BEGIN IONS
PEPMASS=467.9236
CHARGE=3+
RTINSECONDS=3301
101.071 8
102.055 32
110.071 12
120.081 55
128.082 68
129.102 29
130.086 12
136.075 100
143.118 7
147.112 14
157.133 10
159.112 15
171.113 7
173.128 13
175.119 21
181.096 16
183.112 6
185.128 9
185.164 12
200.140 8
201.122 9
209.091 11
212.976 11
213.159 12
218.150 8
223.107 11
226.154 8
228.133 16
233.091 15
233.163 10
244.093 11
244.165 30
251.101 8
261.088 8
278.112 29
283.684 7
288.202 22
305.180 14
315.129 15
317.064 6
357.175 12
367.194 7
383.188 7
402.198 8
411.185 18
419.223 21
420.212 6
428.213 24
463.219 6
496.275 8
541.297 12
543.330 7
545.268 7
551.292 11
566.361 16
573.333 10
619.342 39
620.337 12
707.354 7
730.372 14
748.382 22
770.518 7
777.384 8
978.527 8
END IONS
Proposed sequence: LNEALLESINSAK
How sure: confident
Alternatives: none
Mods: none; Calculated mass: 1400.7511 Da; Matched intensity: 32%; Backbone bonds with an ion: 10 of 12; Protein's organism: Bos taurus; Observed mass: 1400.749 Da; Residues whose order the peaks leave open: L1-N2, S8-I9
Annotation: 102.055 is imm E, 129.102 is y1-H2O, 130.086 is y1-NH3, 147.112 is y1, 200.140 is a2, 201.122 is y2-NH3, 218.150 is y2, 228.133 is b2, 305.180 is y3, 315.129 is int. NEA, 357.175 is b3, 402.198 is y4-NH3, 411.185 is b4-NH3, 419.223 is y4, 428.213 is b4, 541.297 is b5, 619.342 is y6, 730.372 is y7-H2O, 748.382 is y7

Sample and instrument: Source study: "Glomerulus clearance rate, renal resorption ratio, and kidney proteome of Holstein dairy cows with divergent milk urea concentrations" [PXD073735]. Sample source (organism): Bos taurus. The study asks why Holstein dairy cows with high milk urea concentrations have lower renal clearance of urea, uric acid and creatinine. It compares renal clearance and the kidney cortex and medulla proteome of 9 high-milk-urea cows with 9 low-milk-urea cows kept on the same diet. The sample: strain: German Holstein; material: kidney cortex and medulla; medium: total mixed ration, 15% crude protein. The peptides result from digestion with trypsin. Instrument for these spectra: Q Exactive HF.